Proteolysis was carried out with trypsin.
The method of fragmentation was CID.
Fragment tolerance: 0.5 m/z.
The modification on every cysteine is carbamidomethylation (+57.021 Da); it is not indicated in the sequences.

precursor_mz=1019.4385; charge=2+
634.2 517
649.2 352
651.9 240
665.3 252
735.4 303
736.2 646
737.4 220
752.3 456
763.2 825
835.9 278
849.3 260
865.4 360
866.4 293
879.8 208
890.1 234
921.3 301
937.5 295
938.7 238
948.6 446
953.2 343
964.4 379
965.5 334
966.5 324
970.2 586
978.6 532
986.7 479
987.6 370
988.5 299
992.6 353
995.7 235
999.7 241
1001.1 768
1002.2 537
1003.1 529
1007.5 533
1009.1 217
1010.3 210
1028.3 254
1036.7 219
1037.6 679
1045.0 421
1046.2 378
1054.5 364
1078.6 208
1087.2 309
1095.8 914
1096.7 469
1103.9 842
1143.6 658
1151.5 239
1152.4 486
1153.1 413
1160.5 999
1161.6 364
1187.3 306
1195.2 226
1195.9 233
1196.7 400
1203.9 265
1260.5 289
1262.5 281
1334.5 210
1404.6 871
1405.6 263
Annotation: none
Match: none found